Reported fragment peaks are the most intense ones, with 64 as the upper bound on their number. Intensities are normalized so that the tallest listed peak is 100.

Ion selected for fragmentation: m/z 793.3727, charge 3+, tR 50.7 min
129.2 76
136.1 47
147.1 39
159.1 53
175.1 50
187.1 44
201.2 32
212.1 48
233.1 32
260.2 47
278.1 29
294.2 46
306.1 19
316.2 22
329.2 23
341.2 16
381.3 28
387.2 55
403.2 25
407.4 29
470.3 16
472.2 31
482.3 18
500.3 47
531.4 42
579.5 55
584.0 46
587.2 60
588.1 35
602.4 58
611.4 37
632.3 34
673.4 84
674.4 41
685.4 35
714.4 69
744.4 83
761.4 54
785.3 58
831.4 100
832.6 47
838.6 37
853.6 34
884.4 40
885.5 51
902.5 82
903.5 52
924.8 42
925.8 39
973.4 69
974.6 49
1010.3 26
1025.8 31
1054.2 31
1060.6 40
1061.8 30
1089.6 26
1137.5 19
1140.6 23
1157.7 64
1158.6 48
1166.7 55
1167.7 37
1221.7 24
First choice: SVCPGTSGFSSPNPSAASAAAQEVR (confidence 99%)
Chemical formula: C98H156N30O37S | Precursor mass error: -0.2 ppm | Bonds covered: 15 of 24 | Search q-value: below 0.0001 | Protein: Cullin-4B (Cul4b, A2A432) | Protein positions: 72-96 | Order not fixed by the main ion series: S1-V2, C3-P4, G5-S7, G8-S11, P12-N13, E23-V24
Marked peaks: 159.1 (a2), 175.1 (y1), 187.1 (b2), 387.2 (b4), 403.2 (y3), 531.4 (y4), 579.5 (y12++), 602.4 (y5), 611.4 (b13++), 632.3 (b7), 673.4 (y6), 674.4 (y6 isotope), 744.4 (y7), 831.4 (y8), 832.6 (y8 isotope), 853.6 (b19++), 902.5 (y9), 903.5 (y9 isotope), 924.8 (b21++), 973.4 (y10), 974.6 (y10 isotope), 1010.3 (b11), 1060.6 (y11), 1061.8 (y11 isotope), 1137.5 (y24-NH3++ or y24-H2O++), 1140.6 (y12-NH3), 1157.7 (y12), 1158.6 (y12 isotope), 1221.7 (b13)

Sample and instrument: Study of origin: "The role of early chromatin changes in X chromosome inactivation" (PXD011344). Source organism: Mus musculus. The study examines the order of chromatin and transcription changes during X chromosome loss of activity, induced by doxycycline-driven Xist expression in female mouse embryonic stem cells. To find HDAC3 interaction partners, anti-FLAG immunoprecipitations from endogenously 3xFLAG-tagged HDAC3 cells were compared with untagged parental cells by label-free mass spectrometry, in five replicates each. Nuclear extracts, anti-FLAG M2 magnetic bead IP, on-bead trypsin/LysC digestion, C18 StageTip desalting; nano-LC on 50 cm C18 column, 100 min gradient, Orbitrap Fusion with HCD fragmentation and ion trap MS2; label-free quantification. Experimental condition: strain: TX1072 female embryonic stem cell line or derived clone; material: embryonic stem cell nuclear extract; extract: anti-FLAG immunoprecipitation, on-bead digest. The peptides result from digestion with trypsin. Spectra were acquired by HCD fragmentation; the instrument was Orbitrap Fusion. MS2 resolution: low (0.5 m/z tolerance).